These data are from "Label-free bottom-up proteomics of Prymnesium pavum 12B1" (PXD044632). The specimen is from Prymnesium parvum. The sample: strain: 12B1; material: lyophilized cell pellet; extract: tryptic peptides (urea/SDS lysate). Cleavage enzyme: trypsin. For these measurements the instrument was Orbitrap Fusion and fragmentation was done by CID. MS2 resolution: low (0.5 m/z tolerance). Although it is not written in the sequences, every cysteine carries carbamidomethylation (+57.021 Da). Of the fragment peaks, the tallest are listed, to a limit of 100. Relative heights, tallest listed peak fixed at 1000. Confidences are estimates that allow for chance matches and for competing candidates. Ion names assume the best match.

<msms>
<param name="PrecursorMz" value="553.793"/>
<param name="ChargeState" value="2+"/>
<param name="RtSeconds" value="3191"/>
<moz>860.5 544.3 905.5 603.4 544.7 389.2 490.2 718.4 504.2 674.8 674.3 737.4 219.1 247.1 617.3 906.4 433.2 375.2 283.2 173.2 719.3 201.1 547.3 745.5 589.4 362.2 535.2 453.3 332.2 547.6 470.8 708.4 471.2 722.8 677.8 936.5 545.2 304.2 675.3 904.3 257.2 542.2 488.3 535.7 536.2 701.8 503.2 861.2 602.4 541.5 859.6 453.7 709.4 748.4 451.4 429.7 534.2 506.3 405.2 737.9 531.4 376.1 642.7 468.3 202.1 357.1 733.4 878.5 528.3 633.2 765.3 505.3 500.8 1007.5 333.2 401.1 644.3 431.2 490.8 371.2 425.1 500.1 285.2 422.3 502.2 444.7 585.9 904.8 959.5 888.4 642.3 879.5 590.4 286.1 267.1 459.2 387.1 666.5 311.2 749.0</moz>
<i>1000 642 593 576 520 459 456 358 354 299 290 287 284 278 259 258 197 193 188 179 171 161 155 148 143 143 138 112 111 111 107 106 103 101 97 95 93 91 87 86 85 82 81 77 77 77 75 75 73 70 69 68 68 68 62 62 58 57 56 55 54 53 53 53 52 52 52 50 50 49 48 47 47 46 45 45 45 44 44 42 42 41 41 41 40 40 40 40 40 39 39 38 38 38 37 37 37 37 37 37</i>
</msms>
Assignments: 332.2 = y4, 389.2 = y5, 490.2 = y6, 603.4 = y7, 674.3 = y8, 745.5 = y9, 860.5 = y10, 1007.5 = y11, 247.1 = b2, 362.2 = b3, 433.2 = b4, 504.2 = b5, 617.3 = b6, 718.4 = b7, 201.1 = y2-17, 257.2 = y3-18, 371.2 = y5-18, 219.1 = a2, 405.2 = a4, 544.7 = parent-18^2, 505.3 = b5+i, 719.3 = b7+i
Putative peptide: VFDAALTGGGAK, very high, 99%
Modifications: none | Molecular formula: C49H79N13O16 | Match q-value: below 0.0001 | From protein: Protein kinase domain-containing protein (AB1Y20_014837, A0AB34JYM4) | Protein positions: 467-478 | Species: Prymnesium parvum | Stretches of unproven order: G9-K12